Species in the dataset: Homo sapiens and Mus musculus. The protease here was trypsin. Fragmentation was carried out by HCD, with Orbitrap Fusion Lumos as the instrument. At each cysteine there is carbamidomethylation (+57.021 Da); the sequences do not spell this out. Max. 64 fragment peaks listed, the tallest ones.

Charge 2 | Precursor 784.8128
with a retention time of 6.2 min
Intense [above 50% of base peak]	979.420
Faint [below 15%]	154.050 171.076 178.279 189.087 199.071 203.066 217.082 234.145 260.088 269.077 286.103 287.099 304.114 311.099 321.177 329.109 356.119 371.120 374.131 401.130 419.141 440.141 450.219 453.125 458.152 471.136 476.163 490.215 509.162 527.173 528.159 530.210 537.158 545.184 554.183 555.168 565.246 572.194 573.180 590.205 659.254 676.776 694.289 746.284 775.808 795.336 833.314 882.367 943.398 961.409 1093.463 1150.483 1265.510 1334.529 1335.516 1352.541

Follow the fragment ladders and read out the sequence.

With m/z 784.8128 and charge 2+, the precursor has a neutral mass of 1567.611 Da.

From a start of water plus a proton (19.018), the y ions read from the C-terminal end:
y2 234.145: +215.127 = a gap consistent with K + S
y3 321.177: +87.032 = S
y4 450.219: +129.042 = E
y5 565.246: +115.027 = D
y6 694.289: +129.043 = E
y7 795.336: +101.047 = T
y8 882.367: +87.031 = S
y9 979.420: +97.053 = P
y10 1093.463: +114.043 = N
y11 1150.483: +57.020 = G
y12 1265.510: +115.027 = D
y13 1352.541: +87.031 = S
MH+ - last y ion: 216.08 = a gap consistent with D + T, or E + S

In the b series, reading runs from the N-terminus and begins at a proton (1.007):
b2 217.082: +216.075 = a gap consistent with D + T, or E + S
b3 304.114: +87.032 = S
b4 419.141: +115.027 = D
b5 476.163: +57.022 = G
b6 590.205: +114.042 = N

Partial sequence: <gap 216.075>SDGNPSTEDES<gap 215.127>.

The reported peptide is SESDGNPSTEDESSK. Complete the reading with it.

216.075 Da is SE, whose residues add up to 216.075.
215.127 Da is SK, whose residues add up to 215.127.
Whole peptide: calculated 1567.612 Da, measured 1567.611.

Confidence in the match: high, 99%
Assigned peaks: 189.087 [a(2)], 199.071 [b(2)-H2O], 203.066 [internal-SD], 217.082 [b(2)], 234.145 [y(2)], 260.088 [internal-SDG], 286.103 [b(3)-H2O], 287.099 [internal-DGN], 304.114 [b(3)], 321.177 [y(3)], 374.131 [internal-SDGN], 401.130 [b(4)-H2O], 419.141 [b(4)], 450.219 [y(4)], 458.152 [b(5)-H2O], 476.163 [b(5)], 490.215 [y(9)++], 530.210 [internal-PSTED], 565.246 [y(5)], 572.194 [b(6)-H2O], 573.180 [b(6)-NH3], 590.205 [b(6)], 659.254 [internal-PSTEDE], 676.776 [y(13)++], 694.289 [y(6)], 775.808 [p-H2O++], 795.336 [y(7)], 882.367 [y(8)], 961.409 [y(9)-H2O], 979.420 [y(9)], 1093.463 [y(10)], 1150.483 [y(11)], 1265.510 [y(12)], 1334.529 [y(13)-H2O], 1335.516 [y(13)-NH3], 1352.541 [y(13)]